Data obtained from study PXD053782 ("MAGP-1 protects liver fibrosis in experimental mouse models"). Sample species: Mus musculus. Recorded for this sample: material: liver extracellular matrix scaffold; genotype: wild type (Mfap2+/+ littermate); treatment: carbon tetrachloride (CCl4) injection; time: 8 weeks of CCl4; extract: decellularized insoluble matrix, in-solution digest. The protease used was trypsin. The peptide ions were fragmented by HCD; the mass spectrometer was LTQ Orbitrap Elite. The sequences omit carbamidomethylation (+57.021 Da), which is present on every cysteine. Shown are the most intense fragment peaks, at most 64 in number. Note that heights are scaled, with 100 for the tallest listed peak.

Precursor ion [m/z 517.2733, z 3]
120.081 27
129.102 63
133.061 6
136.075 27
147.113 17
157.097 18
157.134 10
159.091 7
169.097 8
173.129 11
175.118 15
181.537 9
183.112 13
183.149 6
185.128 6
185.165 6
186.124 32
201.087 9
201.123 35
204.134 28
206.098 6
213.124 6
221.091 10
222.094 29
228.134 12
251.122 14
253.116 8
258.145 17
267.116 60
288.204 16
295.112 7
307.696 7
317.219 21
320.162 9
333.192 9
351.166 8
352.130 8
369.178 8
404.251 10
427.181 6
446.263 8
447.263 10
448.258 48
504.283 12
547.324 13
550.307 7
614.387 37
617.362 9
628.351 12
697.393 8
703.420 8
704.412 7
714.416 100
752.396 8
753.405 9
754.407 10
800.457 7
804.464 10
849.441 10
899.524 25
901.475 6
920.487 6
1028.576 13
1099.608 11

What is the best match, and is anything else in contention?
1) MYGVAEGKPLSELR (prob. 0.99)

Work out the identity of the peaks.
| m/z | ion |
|---|---|
| 175.12 | y1+ |
| 288.20 | y2+ |
| 504.28 | y4+ |
| 617.36 | y5+ |
| 714.42 | y6+ |
| 899.52 | y8+ |
| 1028.58 | y9+ |
| 1099.61 | y10+ |
| 550.31 | y10++ |
| 628.35 | y12++ |
| 295.11 | b2+ |
| 352.13 | b3+ |
| 697.39 | y6-NH3+ |
| 267.12 | a2+ |
| 228.13 | internal GVA |
| 320.16 | internal YGV |
| 136.08 | imm. Y |